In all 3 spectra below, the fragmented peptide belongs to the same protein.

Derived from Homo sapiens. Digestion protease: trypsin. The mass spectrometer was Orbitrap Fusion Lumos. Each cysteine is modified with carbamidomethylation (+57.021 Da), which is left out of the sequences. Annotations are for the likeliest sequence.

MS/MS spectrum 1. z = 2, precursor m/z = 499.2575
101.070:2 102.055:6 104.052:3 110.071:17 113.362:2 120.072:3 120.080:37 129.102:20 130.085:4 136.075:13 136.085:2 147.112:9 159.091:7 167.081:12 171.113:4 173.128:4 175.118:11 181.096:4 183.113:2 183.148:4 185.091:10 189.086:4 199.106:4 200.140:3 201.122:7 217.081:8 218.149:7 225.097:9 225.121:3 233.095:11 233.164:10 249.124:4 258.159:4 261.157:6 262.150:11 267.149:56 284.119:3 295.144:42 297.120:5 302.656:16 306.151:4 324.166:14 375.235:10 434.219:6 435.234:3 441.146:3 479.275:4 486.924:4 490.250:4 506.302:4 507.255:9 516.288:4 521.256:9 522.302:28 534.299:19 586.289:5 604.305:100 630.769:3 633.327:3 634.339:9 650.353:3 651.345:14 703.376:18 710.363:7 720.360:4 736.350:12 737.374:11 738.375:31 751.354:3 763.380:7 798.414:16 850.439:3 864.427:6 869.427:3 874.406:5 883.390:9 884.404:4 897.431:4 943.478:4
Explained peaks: 604.305 (y6) | 267.149 (a2) | 295.144 (b2) | 120.080 (F immonium) | 703.376 (y7) | 302.656 (y6 2+) | 175.118 (y1) | 262.150 (y2) | 507.255 (y5) | 586.289 (y6-H2O) | 490.250 (p-H2O 2+) | 850.439 (y8)
Rank 1: FFVPSASSR
Probability: 0.99
Lower-ranked matches: none in contention

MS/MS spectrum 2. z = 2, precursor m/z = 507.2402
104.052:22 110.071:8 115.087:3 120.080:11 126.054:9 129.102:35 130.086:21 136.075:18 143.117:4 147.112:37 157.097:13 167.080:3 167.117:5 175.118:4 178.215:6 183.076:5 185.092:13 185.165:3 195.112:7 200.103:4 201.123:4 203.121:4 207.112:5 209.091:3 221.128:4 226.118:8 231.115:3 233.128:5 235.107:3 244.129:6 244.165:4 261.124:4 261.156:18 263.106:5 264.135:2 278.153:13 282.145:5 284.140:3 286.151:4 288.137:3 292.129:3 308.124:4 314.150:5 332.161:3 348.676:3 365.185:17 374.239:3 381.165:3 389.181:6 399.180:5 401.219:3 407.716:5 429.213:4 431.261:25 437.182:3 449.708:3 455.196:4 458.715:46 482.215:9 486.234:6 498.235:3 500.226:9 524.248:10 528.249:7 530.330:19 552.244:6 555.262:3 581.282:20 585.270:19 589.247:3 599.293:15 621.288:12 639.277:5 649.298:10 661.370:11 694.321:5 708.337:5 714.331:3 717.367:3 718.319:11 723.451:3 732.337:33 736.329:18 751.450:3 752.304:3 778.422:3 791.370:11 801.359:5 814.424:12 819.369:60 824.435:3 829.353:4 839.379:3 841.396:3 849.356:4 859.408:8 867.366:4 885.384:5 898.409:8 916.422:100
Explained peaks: 916.422 (y8) | 819.369 (y7) | 458.715 (y8 2+) | 147.112 (y1) | 129.102 (y1-H2O) | 732.337 (y6) | 104.052 (M immonium) | 130.086 (y1-NH3) | 585.270 (y5) | 136.075 (Y immonium) | 736.329 (b7) | 365.185 (y3) | 278.153 (y2) | 157.097 (PS-CO internal) | 185.092 (PS internal) | 120.080 (F immonium) | 718.319 (b7-H2O) | 649.298 (b6) | 898.409 (y8-H2O) | 195.112 (b2) | 528.249 (y4) | 389.181 (PSFG internal) | 552.244 (PSFGY internal) | 486.234 (b5) | 207.112 (SF-CO internal) | 639.277 (PSFGYS internal) | 801.359 (y7-H2O) | 167.117 (a2) | 708.337 (a7) | 282.145 (b3) | 314.150 (PSF-H2O internal) | 849.356 (b8-H2O) | 455.196 (SFGY internal) | 261.124 (y2-NH3) | 308.124 (GYS internal) | 429.213 (b4) | 867.366 (b8) | 498.235 (p-H2O 2+) | 235.107 (SF internal) | 401.219 (a4) | 449.708 (y8-H2O 2+) | 332.161 (PSF internal) | 292.129 (SFG internal) | 167.080 (PS-H2O internal) | 714.331 (y6-H2O) | 839.379 (a8) | 264.135 (b3-H2O)
Rank 1: PPSFGYSMK
Probability: 0.99
Lower-ranked matches: none in contention

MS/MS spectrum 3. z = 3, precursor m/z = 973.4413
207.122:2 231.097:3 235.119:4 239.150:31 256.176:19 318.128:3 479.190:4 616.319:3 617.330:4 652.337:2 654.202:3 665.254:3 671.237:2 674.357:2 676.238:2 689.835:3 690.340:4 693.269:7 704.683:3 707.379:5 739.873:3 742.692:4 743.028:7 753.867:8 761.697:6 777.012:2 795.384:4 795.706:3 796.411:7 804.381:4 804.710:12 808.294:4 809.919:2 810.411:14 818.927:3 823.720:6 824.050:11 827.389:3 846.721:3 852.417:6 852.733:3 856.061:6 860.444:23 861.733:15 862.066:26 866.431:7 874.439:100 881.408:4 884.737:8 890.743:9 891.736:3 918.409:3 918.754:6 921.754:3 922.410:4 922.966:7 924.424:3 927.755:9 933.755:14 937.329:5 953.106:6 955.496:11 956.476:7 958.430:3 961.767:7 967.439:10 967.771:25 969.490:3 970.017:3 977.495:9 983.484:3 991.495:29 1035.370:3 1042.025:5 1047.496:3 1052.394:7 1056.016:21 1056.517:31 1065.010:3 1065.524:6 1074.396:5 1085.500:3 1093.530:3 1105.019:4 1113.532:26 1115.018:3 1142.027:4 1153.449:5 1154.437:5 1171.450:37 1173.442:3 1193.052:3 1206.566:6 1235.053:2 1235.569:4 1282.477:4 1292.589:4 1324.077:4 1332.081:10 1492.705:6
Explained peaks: 874.439 (b14 2+) | 1171.450 (y11) | 1056.517 (b17 2+ M+1) | 239.150 (b2-NH3) | 991.495 (b16 2+) | 1113.532 (b18 2+) | 967.771 (p-NH3 3+) | 1056.016 (b17 2+) | 256.176 (b2) | 810.411 (b13 2+) | 967.439 (p-H2O 3+) | 1332.081 (y23 2+) | 753.867 (b12 2+) | 693.269 (y7) | 922.966 (b15 2+) | 1206.566 (b20 2+) | 1074.396 (y10) | 1153.449 (y11-H2O) | 937.329 (y9) | 707.379 (b6) | 808.294 (y8) | 235.119 (PH internal) | 479.190 (PHEN[Deamidated] internal) | 1282.477 (y12-NH3) | 1105.019 (b18-NH3 2+) | 690.340 (b11 2+ M+1) | 665.254 (PHEN[Deamidated]GE internal) | 1093.530 (b9) | 231.097 (y2-H2O) | 318.128 (y3-H2O) | 689.835 (b11 2+) | 1047.496 (b17-NH3 2+) | 676.238 (y7-NH3) | 207.122 (PH-CO internal)
Rank 1: VRPPQEEQEREQLQPHEN[Deamidated]GEGNSET
Probability: 0.99
Lower-ranked matches: none in contention

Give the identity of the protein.
Integrin alpha-V (ITGAV, P06756).

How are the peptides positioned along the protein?
FFVPSASSR (55-63), PPSFGYSMK (431-439), VRPPQEEQEREQLQPHENGEGNSET (1024-1048).

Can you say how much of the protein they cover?
The peptides cover 43 of the 1048 residues, i.e. 4%.